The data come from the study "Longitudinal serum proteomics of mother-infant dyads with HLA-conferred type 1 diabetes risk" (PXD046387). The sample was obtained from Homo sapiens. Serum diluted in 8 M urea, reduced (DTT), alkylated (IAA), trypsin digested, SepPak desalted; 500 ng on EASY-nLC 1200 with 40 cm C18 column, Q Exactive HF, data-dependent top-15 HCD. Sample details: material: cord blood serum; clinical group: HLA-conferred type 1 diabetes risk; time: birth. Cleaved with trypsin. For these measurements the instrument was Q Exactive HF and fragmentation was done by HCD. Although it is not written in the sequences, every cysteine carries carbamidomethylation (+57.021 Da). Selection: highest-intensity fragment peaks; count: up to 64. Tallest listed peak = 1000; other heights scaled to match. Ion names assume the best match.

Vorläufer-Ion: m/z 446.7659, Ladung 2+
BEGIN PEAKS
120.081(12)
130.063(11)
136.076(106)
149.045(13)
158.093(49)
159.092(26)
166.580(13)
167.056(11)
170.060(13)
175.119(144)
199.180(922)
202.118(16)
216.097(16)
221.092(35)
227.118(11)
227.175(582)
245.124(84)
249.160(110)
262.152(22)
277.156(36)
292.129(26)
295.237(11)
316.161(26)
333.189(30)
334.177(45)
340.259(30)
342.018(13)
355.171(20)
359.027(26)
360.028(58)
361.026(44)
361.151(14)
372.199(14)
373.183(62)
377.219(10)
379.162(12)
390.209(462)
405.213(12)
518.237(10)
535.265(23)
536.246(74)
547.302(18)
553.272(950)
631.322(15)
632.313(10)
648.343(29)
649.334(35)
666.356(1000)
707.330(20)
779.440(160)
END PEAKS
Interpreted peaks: y1 +R at 175.119; y2 +S at 262.152; y4 +QY at 553.272; y5 +I at 666.356; y6 +L at 779.440; b2 +LL at 227.175; b3 +I at 340.259; y1-NH3 at 158.093; y2-NH3 at 245.124; y4-H2O at 535.265; y4-NH3 at 536.246; y5-H2O at 648.343; y5-NH3 at 649.334; a2 at 199.180; internal QY at 292.129; internal QYS-H2O at 361.151; internal QYS at 379.162; internal IQY at 405.213; Y immonium at 136.076
Proposed peptide: LLIQYSR, weak or LLIYQSR, weak
The order of two neighbouring residues is in doubt.
Measured neutral mass: 891.517 Da